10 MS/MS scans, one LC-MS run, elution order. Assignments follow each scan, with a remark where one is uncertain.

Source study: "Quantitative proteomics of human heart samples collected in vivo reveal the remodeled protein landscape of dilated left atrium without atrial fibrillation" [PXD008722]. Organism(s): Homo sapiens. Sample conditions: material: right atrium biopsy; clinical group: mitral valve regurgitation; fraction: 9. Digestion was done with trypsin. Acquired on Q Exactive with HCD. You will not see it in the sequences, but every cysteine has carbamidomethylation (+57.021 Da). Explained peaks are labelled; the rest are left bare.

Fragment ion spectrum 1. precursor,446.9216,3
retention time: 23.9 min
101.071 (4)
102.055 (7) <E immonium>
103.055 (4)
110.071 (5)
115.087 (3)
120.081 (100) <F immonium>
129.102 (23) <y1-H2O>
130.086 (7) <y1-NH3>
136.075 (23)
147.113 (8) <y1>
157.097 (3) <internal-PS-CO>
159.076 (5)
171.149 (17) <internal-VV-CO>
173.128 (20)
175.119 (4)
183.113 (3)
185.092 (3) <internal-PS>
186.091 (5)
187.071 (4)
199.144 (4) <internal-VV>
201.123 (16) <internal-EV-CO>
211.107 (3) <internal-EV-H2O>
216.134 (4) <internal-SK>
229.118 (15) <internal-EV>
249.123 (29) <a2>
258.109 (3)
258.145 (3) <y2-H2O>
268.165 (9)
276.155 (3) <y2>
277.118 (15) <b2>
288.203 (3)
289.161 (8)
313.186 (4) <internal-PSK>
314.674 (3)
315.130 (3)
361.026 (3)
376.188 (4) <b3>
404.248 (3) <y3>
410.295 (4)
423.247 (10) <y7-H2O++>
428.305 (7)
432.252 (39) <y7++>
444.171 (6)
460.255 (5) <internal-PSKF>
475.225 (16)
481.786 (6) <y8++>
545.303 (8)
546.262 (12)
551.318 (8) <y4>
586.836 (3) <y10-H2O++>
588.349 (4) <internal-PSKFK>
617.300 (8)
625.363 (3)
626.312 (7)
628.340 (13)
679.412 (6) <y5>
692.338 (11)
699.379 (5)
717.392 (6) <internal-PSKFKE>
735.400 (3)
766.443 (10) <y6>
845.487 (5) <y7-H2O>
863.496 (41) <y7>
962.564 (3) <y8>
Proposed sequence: FEVVPSKFKEK at M+1
Certainty: 99%
Other contenders: none
Modifications: none; Calculated mass: 1336.7391 Da; Intensity explained: 66%; Cleavages seen: 9 of 10; Observed mass: 1337.743 Da (M+1 peak); Residues whose order the peaks leave open: F1-E2

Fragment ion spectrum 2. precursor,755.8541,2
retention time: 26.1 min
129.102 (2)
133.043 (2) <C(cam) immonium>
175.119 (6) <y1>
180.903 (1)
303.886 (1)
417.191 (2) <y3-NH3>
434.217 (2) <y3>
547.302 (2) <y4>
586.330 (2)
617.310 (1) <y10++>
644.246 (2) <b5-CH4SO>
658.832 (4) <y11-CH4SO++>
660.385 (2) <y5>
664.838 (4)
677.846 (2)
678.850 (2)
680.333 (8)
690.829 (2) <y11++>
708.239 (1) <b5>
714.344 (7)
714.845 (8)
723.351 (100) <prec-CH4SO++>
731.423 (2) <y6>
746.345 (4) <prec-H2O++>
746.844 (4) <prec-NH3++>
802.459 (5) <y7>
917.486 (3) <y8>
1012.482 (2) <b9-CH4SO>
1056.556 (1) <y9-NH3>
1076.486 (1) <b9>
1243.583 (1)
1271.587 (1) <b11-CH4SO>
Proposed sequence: EM[Oxidation]CRDAALLCVR at M+1
Certainty: 99%
Other contenders: none
Modifications: oxidation on M2; Calculated mass: 1508.6898 Da; Intensity explained: 80%; Cleavages seen: 9 of 11; Observed mass: 1509.694 Da (M+1 peak); Residues whose order the peaks leave open: C3-R4, C10-V11

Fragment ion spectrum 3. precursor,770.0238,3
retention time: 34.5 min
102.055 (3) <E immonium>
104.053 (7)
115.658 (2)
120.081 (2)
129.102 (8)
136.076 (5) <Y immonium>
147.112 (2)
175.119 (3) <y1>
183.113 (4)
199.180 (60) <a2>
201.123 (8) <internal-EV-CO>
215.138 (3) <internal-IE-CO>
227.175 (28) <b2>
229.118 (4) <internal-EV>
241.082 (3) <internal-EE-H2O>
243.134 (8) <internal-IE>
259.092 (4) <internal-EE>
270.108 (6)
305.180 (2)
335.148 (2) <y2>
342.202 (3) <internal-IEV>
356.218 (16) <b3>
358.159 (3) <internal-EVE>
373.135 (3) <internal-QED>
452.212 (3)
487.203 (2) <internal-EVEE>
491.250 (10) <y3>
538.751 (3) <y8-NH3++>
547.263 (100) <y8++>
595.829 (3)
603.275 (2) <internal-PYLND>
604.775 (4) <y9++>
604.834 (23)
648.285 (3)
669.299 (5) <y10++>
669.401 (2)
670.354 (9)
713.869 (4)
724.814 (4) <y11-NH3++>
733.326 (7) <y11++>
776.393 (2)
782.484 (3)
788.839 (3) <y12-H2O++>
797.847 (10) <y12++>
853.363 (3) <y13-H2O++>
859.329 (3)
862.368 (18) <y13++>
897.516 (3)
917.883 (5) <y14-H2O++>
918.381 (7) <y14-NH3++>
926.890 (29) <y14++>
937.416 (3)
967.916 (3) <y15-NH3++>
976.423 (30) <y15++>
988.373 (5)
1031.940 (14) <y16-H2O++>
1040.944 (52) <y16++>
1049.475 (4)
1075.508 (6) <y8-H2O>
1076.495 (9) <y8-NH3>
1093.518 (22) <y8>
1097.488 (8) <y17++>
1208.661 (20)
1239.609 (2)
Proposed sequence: IIEVEEEQEDPYLNDRCR at M+1
Certainty: 99%
Other contenders: none
Modifications: only the fixed ones; Calculated mass: 2306.0485 Da; Intensity explained: 80%; Cleavages seen: 13 of 17; Observed mass: 2307.050 Da (M+1 peak); Residues whose order the peaks leave open: P11-D15

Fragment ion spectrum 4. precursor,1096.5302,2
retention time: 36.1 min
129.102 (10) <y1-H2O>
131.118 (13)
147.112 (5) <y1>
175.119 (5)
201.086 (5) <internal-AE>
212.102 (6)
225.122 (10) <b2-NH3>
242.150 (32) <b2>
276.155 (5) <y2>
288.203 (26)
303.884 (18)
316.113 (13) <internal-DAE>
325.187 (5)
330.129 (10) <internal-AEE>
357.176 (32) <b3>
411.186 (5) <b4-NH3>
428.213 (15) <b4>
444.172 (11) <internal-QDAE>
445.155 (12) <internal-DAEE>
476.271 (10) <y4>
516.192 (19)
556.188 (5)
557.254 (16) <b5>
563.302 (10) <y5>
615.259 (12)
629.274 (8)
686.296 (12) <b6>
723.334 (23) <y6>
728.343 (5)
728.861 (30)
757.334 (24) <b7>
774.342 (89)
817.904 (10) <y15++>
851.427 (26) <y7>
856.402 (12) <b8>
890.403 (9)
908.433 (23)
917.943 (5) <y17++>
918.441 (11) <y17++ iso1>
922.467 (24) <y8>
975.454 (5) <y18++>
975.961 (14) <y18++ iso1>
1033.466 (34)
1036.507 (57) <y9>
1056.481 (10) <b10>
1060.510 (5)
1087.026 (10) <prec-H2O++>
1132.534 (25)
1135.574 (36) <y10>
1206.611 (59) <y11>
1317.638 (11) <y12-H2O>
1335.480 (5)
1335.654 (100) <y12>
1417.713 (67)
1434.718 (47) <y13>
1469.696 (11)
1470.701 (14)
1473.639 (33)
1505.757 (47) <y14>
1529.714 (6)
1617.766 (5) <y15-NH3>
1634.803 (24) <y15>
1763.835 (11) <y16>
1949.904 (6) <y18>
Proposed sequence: LQDAEEAVEAVNAKCSSLEK at M+1
Certainty: 99%
Other contenders: none
Modifications: only the fixed ones; Calculated mass: 2190.0474 Da; Intensity explained: 62%; Cleavages seen: 17 of 19; Observed mass: 2191.046 Da (M+1 peak); Residues whose order the peaks leave open: L1-Q2, S17-L18

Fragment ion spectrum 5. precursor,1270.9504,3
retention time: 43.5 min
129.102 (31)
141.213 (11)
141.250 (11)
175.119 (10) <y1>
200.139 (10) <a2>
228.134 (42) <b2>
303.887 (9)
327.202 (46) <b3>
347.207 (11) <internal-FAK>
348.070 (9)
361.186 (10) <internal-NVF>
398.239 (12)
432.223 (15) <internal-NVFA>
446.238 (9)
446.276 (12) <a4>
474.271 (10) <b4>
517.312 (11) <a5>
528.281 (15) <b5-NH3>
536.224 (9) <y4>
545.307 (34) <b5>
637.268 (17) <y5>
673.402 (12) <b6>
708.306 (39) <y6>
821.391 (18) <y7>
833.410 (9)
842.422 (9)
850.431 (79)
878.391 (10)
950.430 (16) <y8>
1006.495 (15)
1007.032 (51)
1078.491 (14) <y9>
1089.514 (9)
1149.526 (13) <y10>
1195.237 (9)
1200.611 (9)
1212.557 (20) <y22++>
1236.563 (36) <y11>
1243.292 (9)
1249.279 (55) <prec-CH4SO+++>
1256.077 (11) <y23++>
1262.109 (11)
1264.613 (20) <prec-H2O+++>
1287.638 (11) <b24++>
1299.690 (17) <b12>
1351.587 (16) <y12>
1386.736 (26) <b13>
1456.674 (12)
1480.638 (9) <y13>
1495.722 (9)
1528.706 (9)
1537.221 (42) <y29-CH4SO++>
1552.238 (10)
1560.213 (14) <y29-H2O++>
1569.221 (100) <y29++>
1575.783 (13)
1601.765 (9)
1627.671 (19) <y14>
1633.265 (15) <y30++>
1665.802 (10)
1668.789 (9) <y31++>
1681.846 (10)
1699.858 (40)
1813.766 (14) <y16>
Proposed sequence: LNVFAKPEATEVSPNKGTLSVM[Oxidation]EDSAQEIATCNSR at M+1
Certainty: 99%
Other contenders: none
Modifications: oxidation on M22; Calculated mass: 3808.8248 Da; Intensity explained: 65%; Cleavages seen: 20 of 34; Observed mass: 3809.829 Da (M+1 peak); Residues whose order the peaks leave open: L1-N2, P7-V12, P14-L19, S20-V21, C32-S34

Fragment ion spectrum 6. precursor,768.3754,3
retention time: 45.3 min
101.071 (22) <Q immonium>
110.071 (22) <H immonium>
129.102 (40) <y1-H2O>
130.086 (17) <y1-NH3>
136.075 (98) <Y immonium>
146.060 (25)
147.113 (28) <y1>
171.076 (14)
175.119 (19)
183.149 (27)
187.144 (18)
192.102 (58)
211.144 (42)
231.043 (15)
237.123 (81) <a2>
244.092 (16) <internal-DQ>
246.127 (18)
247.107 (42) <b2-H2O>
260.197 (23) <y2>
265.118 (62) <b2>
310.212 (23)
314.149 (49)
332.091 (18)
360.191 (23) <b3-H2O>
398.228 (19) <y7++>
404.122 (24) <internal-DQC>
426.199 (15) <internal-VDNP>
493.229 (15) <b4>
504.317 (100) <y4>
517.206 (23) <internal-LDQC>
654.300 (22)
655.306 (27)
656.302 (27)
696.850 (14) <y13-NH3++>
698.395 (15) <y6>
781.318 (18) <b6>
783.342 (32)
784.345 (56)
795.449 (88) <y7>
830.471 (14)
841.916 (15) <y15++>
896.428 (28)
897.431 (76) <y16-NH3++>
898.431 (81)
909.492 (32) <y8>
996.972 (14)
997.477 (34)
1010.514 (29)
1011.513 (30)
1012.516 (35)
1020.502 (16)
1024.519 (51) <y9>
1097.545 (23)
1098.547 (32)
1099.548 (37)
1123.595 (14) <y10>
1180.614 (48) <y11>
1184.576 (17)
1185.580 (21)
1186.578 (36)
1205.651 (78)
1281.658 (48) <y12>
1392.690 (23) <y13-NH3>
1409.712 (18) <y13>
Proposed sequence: YTLDQCIQTGVDNPGHPFIK
Certainty: 99%
Other contenders: none
Modifications: only the fixed ones; Calculated mass: 2302.1052 Da; Mass error: -0.4 ppm; Intensity explained: 53%; Cleavages seen: 15 of 19; Observed mass: 2302.104 Da; Residues whose order the peaks leave open: Y1-T2, L3-D4, G15-H16, P17-F18

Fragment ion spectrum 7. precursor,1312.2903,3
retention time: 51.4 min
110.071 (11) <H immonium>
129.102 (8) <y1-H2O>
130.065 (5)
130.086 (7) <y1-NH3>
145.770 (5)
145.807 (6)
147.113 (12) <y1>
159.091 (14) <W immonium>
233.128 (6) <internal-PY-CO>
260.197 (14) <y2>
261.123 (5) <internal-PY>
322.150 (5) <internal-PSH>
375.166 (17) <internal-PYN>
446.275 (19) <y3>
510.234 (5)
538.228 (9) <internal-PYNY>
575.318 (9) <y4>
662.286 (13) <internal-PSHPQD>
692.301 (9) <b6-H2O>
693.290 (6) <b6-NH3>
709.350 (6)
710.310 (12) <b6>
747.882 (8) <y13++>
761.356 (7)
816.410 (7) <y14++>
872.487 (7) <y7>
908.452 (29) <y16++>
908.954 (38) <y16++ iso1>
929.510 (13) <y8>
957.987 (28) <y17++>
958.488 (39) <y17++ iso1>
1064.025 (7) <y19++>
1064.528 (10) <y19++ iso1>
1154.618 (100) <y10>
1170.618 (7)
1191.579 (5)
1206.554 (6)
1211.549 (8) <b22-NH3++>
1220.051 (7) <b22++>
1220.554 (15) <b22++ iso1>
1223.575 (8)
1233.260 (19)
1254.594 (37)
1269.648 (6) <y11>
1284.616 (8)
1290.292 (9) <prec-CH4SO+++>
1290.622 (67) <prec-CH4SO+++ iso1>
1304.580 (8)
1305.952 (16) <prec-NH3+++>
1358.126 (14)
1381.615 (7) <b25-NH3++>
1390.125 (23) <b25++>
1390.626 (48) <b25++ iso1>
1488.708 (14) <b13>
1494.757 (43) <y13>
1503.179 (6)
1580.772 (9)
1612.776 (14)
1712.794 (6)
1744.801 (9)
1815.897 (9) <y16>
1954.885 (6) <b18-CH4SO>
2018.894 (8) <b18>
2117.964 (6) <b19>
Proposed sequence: ATPYNYPVPVRDDGNM[Oxidation]PDVPSHPQDPQGPSLEWLK at M+2
Certainty: 75%
Other contenders: ATPYNYPVPVRDDGN[Deamidated]M[Oxidation]PDVPSHPQDPQGPSLEWLK at M+1 (15%)
The 1 Da shift has two readings: isotope or deamidation.
Observed mass: 3933.849 Da (M+2 peak)

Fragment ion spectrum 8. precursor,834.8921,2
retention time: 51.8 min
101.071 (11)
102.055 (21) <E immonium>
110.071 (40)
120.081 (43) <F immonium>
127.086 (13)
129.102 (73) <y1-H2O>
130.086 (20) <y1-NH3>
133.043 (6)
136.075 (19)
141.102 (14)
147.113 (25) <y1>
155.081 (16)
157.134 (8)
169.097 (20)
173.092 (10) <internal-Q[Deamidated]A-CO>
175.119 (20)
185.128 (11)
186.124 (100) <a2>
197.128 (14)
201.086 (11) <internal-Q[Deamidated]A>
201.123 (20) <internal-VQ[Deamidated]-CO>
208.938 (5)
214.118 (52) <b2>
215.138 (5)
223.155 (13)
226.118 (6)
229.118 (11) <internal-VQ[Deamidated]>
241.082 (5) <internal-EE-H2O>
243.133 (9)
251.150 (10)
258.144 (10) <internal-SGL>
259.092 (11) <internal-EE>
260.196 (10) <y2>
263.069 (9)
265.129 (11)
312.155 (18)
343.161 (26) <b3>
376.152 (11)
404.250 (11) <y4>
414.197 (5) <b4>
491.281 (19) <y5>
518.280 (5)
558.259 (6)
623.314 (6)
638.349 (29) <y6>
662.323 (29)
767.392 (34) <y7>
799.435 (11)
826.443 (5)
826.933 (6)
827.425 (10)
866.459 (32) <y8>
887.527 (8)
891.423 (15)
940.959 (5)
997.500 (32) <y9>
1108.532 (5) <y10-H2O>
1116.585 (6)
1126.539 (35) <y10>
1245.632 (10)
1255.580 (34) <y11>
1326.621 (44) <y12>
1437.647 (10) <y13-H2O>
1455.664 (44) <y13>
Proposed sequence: NVQ[Deamidated]AEEMVEFSSGLK
Certainty: 99%
Other contenders: none
Modifications: deamidation on Q3; Calculated mass: 1667.7713 Da; Mass error: -1.0 ppm; Intensity explained: 66%; Cleavages seen: 12 of 14; Observed mass: 1667.770 Da; Residues whose order the peaks leave open: N1-V2, S12-G13

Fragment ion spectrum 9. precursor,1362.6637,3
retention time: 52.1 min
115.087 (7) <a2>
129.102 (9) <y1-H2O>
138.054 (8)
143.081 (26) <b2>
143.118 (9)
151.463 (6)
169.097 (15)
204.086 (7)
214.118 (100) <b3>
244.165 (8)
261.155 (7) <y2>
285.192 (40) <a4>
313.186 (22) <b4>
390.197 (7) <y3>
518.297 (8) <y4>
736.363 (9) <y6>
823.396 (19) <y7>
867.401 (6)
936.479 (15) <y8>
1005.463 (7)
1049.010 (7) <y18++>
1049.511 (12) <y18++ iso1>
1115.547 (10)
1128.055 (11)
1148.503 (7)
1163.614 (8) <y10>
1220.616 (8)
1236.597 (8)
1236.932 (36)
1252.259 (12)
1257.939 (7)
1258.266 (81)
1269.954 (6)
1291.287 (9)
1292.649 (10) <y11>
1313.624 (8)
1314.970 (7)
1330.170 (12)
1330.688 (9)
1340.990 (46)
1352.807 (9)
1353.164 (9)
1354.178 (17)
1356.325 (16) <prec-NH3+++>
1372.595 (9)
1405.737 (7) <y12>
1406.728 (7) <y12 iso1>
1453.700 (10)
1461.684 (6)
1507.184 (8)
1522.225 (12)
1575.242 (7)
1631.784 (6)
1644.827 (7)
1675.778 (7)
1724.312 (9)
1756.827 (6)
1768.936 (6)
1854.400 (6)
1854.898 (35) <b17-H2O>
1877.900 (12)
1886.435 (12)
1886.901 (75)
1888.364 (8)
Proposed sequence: AAAVPVEFQEHHLSEVQN[Deamidated]M[Oxidation]ASEEKLEQVLSSMKENK at M+2
Certainty: 50%
Other contenders: AAAVPVEFQEHHLSEVQNM[Oxidation]ASEEKLEQVLSSMKENK at M+3 (20%); AAAVPVEFQ[Deamidated]EHHLSEVQNM[Oxidation]ASEEKLEQVLSSMKENK at M+2 (5%); AAAVPVEFQEHHLSEVQ[Deamidated]NM[Oxidation]ASEEKLEQVLSSMKENK at M+2 (5%)
The 1 Da shift has two readings: isotope or deamidation.
Observed mass: 4084.969 Da (M+2 peak)

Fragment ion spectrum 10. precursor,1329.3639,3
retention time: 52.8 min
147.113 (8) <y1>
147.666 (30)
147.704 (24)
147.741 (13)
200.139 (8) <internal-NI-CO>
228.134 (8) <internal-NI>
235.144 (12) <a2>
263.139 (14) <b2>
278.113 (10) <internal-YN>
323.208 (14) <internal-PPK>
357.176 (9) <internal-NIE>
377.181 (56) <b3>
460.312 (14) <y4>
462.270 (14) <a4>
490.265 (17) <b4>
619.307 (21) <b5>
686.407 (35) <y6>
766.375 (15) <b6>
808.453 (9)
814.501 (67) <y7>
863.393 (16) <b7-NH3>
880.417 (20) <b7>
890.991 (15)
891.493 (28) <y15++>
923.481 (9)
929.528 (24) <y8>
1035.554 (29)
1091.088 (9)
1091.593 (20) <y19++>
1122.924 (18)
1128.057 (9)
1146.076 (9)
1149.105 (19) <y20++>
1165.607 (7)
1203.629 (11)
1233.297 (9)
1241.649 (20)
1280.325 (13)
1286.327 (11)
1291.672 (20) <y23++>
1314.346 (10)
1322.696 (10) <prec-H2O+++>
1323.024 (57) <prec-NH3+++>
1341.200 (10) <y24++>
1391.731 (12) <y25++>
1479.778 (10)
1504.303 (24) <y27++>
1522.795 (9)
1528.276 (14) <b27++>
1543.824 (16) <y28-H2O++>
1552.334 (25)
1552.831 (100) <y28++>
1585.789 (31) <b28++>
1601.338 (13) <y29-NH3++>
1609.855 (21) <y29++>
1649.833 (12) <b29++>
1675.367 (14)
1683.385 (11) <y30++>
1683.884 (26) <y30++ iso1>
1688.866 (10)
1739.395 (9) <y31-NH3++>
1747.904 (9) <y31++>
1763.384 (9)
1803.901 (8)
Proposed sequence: VYNIEFNPPKTVGIDDLTGEPLIQ[Deamidated]REDDKPETVIK at M+2
Certainty: 90%
Other contenders: none
Modifications: deamidation on Q24; Calculated mass: 3983.0415 Da; Intensity explained: 71%; Cleavages seen: 18 of 34; Observed mass: 3985.070 Da (M+2 peak); Residues whose order the peaks leave open: V1-Y2, P9-K10, G13-D15, L17-E20, P21-D27, P30-E31, T32-I34